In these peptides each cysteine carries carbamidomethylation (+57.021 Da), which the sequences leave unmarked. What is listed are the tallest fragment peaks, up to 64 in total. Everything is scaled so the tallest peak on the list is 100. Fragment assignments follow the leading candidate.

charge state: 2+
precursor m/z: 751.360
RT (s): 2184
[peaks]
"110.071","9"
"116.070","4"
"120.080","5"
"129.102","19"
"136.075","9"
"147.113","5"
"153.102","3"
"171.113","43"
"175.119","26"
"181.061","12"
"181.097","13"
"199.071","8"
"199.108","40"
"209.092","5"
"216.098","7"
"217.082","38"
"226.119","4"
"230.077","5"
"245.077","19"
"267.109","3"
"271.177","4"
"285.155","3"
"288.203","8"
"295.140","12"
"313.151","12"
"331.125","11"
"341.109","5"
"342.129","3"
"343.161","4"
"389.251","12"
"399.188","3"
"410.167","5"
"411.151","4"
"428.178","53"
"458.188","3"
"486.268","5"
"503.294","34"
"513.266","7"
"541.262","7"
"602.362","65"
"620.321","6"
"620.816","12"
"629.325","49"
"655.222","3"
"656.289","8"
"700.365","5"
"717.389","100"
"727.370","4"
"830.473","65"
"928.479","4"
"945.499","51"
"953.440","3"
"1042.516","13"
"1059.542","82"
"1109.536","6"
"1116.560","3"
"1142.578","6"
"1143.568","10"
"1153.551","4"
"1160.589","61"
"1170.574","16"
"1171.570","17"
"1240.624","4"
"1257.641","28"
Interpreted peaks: 175.119 (y1 +R) | 288.203 (y2 +L) | 389.251 (y3 +T) | 503.294 (y4 +N) | 602.362 (y5 +V) | 717.389 (y6 +D) | 830.473 (y7 +I) | 945.499 (y8 +D) | 1059.542 (y9 +N) | 1160.589 (y10 +T) | 1257.641 (y11 +P) | 629.325 (y11++) | 245.077 (b2 +DE) | 342.129 (b3 +P) | 271.177 (y2-NH3) | 486.268 (y4-NH3) | 700.365 (y6-NH3) | 928.479 (y8-NH3) | 1042.516 (y9-NH3) | 1142.578 (y10-H2O) | 1143.568 (y10-NH3) | 1240.624 (y11-NH3) | 620.321 (y11-H2O++) | 620.816 (y11-NH3++) | 655.222 (b6-NH3) | 217.082 (a2) | 171.113 (internal-PT-CO) | 181.097 (internal-PT-H2O) | 199.108 (internal-PT) | 216.098 (internal-TN) | 230.077 (internal-ND) | 295.140 (internal-PTN-H2O) | 313.151 (internal-PTN) | 331.125 (internal-TND) | 343.161 (internal-NDI) | 428.178 (internal-PTND) | 458.188 (internal-NDID) | 541.262 (internal-PTNDI) | 656.289 (internal-PTNDID)
Assignment: DEPTNDIDVNTLR
Certainty: 0.99
Modified residues: none; Theoretical neutral mass: 1500.7056 Da; Share of listed intensity explained: 85%; Bond coverage: 11 of 12; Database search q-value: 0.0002; Protein: Energy-dependent translational throttle protein EttA (ettA, A0A246EX97); Species: Prevotella intermedia; Observed mass: 1500.705 Da; Cleavage: one end was not made by the enzyme; Order taken from the database: D1-E2

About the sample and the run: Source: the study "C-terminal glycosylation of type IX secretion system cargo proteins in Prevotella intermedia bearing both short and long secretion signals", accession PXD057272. Sample source (organism): Prevotella intermedia ATCC 25611 = DSM 20706. Sample details: strain: ATCC 25611; medium: brain-heart infusion and tryptic soy broth with hemin, vitamin K and cysteine; time: 24 h growth. Cleaved with trypsin. Instrument for these spectra: Orbitrap Fusion Lumos.